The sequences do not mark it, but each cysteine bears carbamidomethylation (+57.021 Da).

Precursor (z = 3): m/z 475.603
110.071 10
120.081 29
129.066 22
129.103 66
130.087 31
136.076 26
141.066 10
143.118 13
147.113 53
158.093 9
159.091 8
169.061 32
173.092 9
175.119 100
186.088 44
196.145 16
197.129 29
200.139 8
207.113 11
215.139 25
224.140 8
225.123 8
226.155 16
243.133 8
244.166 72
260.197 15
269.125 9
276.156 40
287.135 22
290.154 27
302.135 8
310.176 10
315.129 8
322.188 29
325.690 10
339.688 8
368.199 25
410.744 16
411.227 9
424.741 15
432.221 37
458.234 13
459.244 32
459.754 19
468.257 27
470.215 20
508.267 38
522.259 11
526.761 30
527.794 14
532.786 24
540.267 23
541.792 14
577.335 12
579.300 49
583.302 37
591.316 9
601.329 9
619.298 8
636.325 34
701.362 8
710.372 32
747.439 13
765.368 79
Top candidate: LRN[Deamidated]GHVGISFVPK 0.95
Formula: C65H105N19O17; Calculated monoisotopic mass: 1423.7936 Da; Bond coverage: 8 of 12; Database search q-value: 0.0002; Protein match: Filamin-A (Flna, Q8BTM8); Protein's organism: Mus musculus; Observed mass: 1423.787 Da; Residues the ladder does not order: L1-H5
Explained peaks:
y1+ +K: 147.113
y2+ +P: 244.166
y5+ +SFV: 577.335
y7+ +GI: 747.439
b5+: 579.300
b5++: 290.154
b6++ +V: 339.688
b7++ +G: 368.199
b8++ +I: 424.741
b9++ +S: 468.257
b10++ +F: 541.792
y1-H2O+: 129.103
y1-NH3+: 130.087
y2-H2O+: 226.155
b10-H2O++: 532.786
immonium H: 110.071
immonium F: 120.081

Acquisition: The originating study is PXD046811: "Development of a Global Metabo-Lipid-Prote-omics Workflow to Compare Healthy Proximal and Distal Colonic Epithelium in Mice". This one is from Mus musculus. The sample: genotype: wild type; health: healthy. For digestion, trypsin was used. Instrument: Q Exactive HF-X, HCD.